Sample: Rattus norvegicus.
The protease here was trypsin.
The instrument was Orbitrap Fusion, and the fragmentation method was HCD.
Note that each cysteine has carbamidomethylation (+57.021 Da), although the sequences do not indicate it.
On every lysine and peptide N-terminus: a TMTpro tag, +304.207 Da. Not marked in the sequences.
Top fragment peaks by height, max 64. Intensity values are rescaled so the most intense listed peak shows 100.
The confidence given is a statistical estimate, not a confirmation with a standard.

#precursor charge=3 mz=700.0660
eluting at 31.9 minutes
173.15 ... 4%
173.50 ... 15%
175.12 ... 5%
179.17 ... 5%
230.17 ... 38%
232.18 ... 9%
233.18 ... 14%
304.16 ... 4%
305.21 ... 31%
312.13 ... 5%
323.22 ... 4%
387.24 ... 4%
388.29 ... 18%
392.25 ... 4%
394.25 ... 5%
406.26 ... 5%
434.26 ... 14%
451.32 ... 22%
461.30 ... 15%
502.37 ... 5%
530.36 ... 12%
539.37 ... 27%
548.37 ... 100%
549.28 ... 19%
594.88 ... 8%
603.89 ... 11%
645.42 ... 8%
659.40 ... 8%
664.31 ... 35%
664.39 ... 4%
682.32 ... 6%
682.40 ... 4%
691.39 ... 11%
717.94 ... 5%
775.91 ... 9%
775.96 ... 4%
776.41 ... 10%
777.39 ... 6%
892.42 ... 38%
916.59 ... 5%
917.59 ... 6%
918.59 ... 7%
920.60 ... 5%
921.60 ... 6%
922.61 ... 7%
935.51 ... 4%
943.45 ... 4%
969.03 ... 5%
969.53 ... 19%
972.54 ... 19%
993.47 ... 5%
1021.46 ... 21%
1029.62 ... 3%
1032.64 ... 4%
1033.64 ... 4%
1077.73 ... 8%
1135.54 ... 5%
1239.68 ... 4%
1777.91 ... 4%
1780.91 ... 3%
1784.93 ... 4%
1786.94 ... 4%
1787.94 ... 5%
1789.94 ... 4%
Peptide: EDDIDEPKPK (0.99)
Precursor mass error: -0.6 ppm
Explained intensity: 55%
Bonds covered: 8 of 9
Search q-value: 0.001
Taxon: Rattus norvegicus
Measured neutral mass: 2097.176 Da
Stretches of unproven order: P7-K8
Annotated peaks:
305.21  intact tag
406.26  a1
434.26  b1
451.32  y1
530.36  y2-H2O
539.37  y4²⁺
548.37  y2
549.28  b2
594.88  y5-H2O²⁺
603.89  y5²⁺
659.40  int. EPK
664.31  b3
717.94  y7²⁺
775.91  b8²⁺
776.41  b8²⁺+i
777.39  b4
892.42  b5
993.47  a6
1021.46  b6
1077.73  y4